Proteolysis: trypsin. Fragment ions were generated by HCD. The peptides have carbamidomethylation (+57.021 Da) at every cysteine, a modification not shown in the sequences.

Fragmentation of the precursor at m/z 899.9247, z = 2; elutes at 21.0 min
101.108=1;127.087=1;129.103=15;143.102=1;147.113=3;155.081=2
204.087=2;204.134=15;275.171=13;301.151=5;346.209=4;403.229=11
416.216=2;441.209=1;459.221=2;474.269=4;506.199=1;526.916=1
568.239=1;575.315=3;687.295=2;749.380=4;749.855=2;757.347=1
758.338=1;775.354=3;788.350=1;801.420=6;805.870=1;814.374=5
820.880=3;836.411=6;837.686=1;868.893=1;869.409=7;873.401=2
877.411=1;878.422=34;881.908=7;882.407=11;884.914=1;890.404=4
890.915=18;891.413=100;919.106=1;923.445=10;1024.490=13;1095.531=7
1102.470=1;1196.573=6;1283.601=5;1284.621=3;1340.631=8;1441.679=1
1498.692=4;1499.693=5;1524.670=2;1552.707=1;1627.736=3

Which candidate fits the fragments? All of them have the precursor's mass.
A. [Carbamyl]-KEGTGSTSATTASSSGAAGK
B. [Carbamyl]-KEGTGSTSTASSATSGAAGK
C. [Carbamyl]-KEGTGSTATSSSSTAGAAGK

The answer is C. Count of matched b and y ions: 18 for A, 19 for B and 24 for C.

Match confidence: high
Fragment matches:
147.11	y1 +K
204.13	y2 +G
275.17	y3 +A
346.21	y4 +A
403.23	y5 +G
474.27	y6 +A
575.32	y7 +T
749.38	y9 +SS
836.41	y10 +S
923.45	y11 +S
1024.49	y12 +T
1095.53	y13 +A
1196.57	y14 +T
1283.60	y15 +S
1340.63	y16 +G
1441.68	y17 +T
1498.69	y18 +G
749.86	y18 2+
1627.74	y19 +E
814.37	y19 2+
301.15	b2 +[Carbamyl]-KE
459.22	b4 +GT
775.35	b8
1524.67	b17
129.10	y1-H2O
805.87	y19-NH3 2+
441.21	b4-H2O
687.30	b7-NH3
757.35	b8-H2O
758.34	b8-NH3
890.92	p-H2O 2+
891.41	p-NH3 2+
101.11	immonium K
1499.69	y18 M+1